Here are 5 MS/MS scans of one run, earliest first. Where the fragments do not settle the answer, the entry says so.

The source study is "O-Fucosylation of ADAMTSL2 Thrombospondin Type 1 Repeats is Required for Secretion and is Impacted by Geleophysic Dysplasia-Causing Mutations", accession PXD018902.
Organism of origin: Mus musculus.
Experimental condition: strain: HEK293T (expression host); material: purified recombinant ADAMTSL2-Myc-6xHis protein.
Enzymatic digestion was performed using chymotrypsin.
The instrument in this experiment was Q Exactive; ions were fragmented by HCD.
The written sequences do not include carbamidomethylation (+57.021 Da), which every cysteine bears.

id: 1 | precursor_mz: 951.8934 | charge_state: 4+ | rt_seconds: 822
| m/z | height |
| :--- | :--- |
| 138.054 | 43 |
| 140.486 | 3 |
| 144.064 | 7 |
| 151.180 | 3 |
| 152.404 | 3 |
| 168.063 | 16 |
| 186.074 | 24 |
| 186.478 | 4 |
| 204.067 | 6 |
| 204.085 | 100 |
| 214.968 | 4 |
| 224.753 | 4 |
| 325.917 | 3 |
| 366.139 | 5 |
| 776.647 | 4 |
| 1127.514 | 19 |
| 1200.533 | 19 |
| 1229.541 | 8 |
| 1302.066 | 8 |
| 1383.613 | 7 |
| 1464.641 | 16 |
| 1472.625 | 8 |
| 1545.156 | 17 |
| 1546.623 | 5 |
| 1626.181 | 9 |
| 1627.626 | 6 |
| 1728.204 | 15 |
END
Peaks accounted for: no assignments
Possible identities: unidentified

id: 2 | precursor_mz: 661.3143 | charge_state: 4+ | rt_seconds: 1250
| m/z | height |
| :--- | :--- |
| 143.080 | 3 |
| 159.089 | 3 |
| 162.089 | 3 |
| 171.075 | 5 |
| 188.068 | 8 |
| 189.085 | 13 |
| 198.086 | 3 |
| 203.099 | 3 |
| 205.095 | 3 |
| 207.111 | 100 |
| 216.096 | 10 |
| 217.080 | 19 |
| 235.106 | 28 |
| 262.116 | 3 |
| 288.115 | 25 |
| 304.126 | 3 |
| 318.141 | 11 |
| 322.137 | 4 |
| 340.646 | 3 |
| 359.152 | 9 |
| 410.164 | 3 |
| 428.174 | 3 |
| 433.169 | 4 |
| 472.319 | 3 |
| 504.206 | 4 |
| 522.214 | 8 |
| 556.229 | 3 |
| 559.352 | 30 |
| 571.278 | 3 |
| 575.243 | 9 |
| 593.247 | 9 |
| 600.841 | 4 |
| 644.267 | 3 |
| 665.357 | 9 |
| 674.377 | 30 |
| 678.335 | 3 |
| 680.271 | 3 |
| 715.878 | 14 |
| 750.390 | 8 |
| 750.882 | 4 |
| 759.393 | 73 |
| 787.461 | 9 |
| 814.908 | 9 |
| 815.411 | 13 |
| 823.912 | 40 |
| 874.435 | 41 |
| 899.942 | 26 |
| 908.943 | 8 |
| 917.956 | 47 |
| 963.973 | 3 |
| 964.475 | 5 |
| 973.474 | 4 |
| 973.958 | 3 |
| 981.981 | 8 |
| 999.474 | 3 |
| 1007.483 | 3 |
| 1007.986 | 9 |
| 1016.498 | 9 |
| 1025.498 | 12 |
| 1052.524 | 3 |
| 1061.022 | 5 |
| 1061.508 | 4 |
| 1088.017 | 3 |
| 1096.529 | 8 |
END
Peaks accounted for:
472.319	y4+
559.352	y5+ +S
674.377	y6+ +D
787.461	y7+ +L
600.841	y10++ +RQE
665.357	y11++ +E
715.878	y12++ +T
759.393	y13++ +S
823.912	y14++ +E
874.435	y15++ +T
917.956	y16++ +S
981.981	y17++ +Q
1025.498	y18++ +S
1061.022	y19++ +A
1096.529	y20++ +A
235.106	b2+ +SF
322.137	b3+ +S
522.214	b5+ +EA
593.247	b6+ +A
750.390	y13-H2O++
750.882	y13-NH3++
814.908	y14-H2O++
908.943	y16-H2O++
973.474	y17-NH3++
1016.498	y18-H2O++
1088.017	y20-NH3++
304.126	b3-H2O+
433.169	b4-H2O+
504.206	b5-H2O+
575.243	b6-H2O+
207.111	a2+
143.080	internal-AA
171.075	internal-ST-H2O
189.085	internal-ST
198.086	internal-SQ-H2O
216.096	internal-SQ
217.080	internal-SE
288.115	internal-SEA
359.152	internal-SEAA
815.411	y14-H2O++ isotope
Possible identities:
1. SFSEAASQSTESTERQELDSARLL | 99%

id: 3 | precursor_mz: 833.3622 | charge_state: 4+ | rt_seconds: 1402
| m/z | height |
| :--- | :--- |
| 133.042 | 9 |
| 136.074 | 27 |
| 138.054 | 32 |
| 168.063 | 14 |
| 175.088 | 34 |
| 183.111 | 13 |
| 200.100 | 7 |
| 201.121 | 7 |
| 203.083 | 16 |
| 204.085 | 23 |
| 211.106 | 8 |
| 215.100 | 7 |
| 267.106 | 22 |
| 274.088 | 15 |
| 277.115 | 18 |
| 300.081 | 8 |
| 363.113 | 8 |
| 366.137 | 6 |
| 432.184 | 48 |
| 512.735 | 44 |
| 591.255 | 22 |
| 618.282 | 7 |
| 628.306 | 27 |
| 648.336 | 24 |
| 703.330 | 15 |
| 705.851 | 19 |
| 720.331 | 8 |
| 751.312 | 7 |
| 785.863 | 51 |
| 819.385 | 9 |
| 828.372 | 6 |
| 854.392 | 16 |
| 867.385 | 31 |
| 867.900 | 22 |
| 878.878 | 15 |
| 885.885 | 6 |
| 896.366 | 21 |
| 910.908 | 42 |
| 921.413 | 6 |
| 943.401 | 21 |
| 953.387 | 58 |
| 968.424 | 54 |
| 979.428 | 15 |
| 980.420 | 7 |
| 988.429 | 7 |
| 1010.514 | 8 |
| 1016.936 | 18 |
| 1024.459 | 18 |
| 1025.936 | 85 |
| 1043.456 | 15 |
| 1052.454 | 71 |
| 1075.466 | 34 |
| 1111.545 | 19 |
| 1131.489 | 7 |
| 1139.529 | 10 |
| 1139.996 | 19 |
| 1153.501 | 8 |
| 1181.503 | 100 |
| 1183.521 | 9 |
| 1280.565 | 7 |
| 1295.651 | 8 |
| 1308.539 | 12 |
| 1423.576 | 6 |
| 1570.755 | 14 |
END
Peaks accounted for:
432.184	y3+ +HEF
628.306	y5+ +PV
854.392	y7+ +PE
1010.514	y8+ +R
1111.545	y9+ +T
1295.651	y11+ +AL
648.336	y11++
705.851	y12++ +D
785.863	y13++ +C
867.385	y14++ +Y
910.908	y15++ +S
968.424	y16++ +D
1025.936	y17++ +D
1075.466	y18++ +V
1139.996	y19++ +E
1043.456	y26+++
203.083	b2+ +AM
363.113	b3+ +C
618.282	b5+ +VR
896.366	b7+ +YD
953.387	b8+ +G
1052.454	b9+ +V
1181.503	b10+ +E
591.255	b10++
1280.565	b11+ +V
277.115	y2-H2O+
1016.936	y17-H2O++
1131.489	y19-NH3++
175.088	a2+
1024.459	a9+
1153.501	a10+
215.100	internal-VD
267.106	internal-HE
133.042	immonium C(cam)
136.074	immonium Y
Possible identities:
1. AMCVRYDGVEVDDSYCDALTRPEPVHEF | 99%

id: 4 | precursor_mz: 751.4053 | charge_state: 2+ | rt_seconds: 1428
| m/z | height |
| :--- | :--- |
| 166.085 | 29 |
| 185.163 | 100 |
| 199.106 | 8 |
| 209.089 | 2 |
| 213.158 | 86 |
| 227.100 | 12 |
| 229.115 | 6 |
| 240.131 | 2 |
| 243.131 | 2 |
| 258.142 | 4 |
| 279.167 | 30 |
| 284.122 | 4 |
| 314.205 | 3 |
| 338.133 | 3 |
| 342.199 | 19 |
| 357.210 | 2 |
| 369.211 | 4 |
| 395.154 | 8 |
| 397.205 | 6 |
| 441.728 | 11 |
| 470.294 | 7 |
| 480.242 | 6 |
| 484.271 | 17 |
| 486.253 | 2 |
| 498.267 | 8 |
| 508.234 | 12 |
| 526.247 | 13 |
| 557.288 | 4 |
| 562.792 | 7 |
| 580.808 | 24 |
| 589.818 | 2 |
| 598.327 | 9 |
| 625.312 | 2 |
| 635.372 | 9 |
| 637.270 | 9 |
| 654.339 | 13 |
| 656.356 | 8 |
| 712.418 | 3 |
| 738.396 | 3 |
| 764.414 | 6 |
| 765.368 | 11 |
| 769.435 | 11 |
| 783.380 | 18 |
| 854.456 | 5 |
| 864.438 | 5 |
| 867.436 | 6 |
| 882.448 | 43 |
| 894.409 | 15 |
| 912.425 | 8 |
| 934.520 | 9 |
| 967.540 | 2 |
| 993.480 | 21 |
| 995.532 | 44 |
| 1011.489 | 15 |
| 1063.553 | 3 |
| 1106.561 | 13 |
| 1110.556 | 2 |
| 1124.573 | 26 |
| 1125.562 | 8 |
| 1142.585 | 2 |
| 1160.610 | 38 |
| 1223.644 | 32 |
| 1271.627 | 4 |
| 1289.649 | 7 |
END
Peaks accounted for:
166.085	y1+ +F
279.167	y2+ +I
635.372	y5+ +KEV
764.414	y6+ +E
934.520	y8+ +GL
1063.553	y9+ +E
1160.610	y10+ +P
580.808	y10++
1289.649	y11+ +E
213.158	b2+ +LV
342.199	b3+ +E
625.312	b6+ +PEG
738.396	b7+ +L
867.436	b8+ +E
995.532	b9+ +K
498.267	b9++
1124.573	b10+ +E
562.792	b10++
1223.644	b11+ +V
1106.561	b10-H2O+
185.163	a2+
314.205	a3+
967.540	a9+
199.106	internal-EP-CO
209.089	internal-EP-H2O
227.100	internal-EP
229.115	internal-VE
240.131	internal-EK-H2O
243.131	internal-LE
258.142	internal-EK
284.122	internal-PEG
357.210	internal-KEV
397.205	internal-PEGL
470.294	internal-KEVI
486.253	internal-EKEV
526.247	internal-PEGLE
654.339	internal-PEGLEK
Possible identities:
1. LVEPEGLEKEVIF | 99%

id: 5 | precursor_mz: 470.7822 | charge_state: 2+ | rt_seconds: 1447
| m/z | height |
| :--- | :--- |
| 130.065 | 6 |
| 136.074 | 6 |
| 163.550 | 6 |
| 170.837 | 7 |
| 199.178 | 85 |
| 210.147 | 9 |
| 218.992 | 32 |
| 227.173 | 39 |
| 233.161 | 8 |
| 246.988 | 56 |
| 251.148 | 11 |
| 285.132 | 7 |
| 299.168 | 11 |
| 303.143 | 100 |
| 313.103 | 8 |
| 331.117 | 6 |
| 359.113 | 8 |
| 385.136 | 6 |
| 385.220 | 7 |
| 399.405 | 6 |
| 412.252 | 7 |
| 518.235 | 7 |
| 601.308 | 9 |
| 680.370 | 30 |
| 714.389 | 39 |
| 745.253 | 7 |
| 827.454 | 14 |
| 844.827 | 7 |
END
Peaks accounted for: no assignments
Possible identities: unassigned